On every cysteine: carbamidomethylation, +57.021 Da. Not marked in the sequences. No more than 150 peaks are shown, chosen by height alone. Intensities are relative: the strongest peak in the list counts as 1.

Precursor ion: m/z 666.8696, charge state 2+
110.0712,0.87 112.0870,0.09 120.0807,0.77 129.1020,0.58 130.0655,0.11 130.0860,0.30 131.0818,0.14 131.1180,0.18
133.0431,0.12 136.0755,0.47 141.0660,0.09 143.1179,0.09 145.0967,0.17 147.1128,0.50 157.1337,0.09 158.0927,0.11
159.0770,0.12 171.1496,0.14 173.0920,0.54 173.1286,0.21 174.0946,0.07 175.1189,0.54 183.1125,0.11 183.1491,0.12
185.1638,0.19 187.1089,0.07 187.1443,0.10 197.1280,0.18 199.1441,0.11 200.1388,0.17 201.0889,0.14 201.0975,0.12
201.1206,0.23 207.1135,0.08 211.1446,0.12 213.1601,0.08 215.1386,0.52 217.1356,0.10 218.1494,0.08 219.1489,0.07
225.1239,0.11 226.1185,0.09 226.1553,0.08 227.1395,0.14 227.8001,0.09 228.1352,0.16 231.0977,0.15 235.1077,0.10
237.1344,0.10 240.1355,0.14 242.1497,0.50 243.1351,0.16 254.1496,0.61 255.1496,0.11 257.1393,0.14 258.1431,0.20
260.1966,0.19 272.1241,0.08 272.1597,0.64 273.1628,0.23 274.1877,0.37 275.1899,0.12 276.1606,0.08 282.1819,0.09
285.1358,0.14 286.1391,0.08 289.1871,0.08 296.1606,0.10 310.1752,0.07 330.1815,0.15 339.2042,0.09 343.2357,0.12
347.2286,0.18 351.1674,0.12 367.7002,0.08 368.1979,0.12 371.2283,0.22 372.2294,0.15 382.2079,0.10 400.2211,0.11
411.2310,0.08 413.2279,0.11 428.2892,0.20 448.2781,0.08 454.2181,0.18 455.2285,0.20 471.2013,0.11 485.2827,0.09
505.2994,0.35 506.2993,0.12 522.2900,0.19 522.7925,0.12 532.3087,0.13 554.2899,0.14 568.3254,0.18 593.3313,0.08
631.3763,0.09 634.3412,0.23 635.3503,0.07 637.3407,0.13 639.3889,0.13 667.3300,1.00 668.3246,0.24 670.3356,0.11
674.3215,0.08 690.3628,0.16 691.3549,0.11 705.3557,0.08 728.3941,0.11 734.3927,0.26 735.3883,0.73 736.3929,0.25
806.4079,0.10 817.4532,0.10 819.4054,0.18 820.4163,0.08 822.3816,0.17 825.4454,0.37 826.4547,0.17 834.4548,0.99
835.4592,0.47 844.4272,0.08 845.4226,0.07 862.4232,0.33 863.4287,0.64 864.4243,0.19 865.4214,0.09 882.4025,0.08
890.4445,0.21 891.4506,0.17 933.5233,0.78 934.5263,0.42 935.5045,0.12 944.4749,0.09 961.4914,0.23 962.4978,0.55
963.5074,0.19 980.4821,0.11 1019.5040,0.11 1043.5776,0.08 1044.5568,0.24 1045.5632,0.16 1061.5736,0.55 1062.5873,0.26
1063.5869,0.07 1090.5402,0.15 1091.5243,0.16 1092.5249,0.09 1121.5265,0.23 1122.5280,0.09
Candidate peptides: {"GTIQVVTQ(deam)GTSLK": "99%"}
Modifications: deamidation on Q8 | Chemical formula: C57H101N15O21 | Calculated monoisotopic mass: 1331.7296 Da | Explained intensity: 32% | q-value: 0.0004 | Neutral mass: 1331.725 Da | Order not fixed by the main ion series: G1-T2
Ions assigned: 147.1128 [y1]; 260.1966 [y2]; 347.2286 [y3]; 448.2781 [y4]; 505.2994 [y5]; 634.3412 [y6]; 735.3883 [y7]; 368.1979 [y7++]; 834.4548 [y8]; 933.5233 [y9]; 1061.5736 [y10]; 159.0770 [b2]; 272.1597 [b3]; 400.2211 [b4]; 129.1020 [y1-H2O]; 130.0860 [y1-NH3]; 1043.5776 [y10-H2O]; 1044.5568 [y10-NH3]; 522.2900 [y10-H2O++]; 141.0660 [b2-H2O]; 254.1496 [b3-H2O]; 382.2079 [b4-H2O]; 131.0818 [a2]; 273.1628 [b3 13C]; 506.2993 [y5 13C]; 522.7925 [y10-H2O++ 13C]; 635.3503 [y6 13C]; 736.3929 [y7 13C]; 835.4592 [y8 13C]; 934.5263 [y9 13C]; 1045.5632 [y10-NH3 13C]

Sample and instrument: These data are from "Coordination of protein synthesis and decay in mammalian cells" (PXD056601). organism=Mus musculus. The protein sample was treated with trypsin for digestion. Data were collected with HCD fragmentation on Orbitrap Exploris 480.